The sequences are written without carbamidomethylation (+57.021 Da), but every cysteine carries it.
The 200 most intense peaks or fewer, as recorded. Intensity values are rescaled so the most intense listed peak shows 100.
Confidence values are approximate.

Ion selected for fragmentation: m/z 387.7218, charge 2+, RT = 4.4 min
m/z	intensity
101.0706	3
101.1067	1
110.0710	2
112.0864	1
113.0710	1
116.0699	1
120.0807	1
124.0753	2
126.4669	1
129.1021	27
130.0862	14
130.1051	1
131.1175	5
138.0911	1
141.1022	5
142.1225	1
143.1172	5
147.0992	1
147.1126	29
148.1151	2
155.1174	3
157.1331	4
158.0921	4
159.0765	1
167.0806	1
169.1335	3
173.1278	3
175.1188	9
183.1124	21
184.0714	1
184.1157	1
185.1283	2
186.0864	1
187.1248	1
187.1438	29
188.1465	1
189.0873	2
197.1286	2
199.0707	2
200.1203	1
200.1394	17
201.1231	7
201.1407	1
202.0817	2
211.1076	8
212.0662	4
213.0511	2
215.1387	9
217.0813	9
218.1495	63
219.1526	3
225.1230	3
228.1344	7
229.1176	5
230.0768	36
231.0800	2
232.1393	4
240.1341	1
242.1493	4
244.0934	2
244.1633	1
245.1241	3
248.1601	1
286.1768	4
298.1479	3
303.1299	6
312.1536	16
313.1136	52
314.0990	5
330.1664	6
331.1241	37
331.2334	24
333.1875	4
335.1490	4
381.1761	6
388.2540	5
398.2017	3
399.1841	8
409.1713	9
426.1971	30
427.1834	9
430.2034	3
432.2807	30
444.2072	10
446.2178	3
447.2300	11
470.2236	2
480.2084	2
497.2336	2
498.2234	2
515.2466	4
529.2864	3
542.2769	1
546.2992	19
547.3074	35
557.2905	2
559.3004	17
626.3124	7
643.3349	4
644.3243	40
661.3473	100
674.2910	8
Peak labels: y6 661.35, y2 218.15, NDT-H2O internal 313.11, y6-NH3 644.32, NDT internal 331.12, ND internal 230.08, y5 547.31, y4 432.28, b4-H2O 426.20, TI-CO internal 187.14, y1 147.11, y1-H2O 129.10, y3 331.23, a2 200.14, DTI-H2O internal 312.15, y1-NH3 130.09, b4 444.21, TI internal 215.14, b4-NH3 427.18, DT internal 217.08, b2-NH3 211.11, y2-NH3 201.12, b2 228.13, DTI internal 330.17, y6-H2O 643.33, TIA internal 286.18, IA-CO internal 157.13, y2 13C 219.15, DT-CO internal 189.09, TI-H2O internal 197.13, IA internal 185.13, ND-CO internal 202.08, ND internal 13C 231.08, DT-H2O internal 199.07, b5 557.29, y1 13C 148.12, TI-CO internal 13C 188.15, y1-H2O 13C 130.11, a2 13C 201.14, Imm-K 101.11
Sequences that fit: {"INDTIAK": "50%", "LNDTLAK": "50%"}
I/L variants: identical fragment masses.
Precursor neutral mass: 773.429 Da

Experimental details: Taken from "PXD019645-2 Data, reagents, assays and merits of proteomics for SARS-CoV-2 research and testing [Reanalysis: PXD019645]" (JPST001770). The sample was digested using trypsin. Spectra from Orbitrap Fusion Lumos.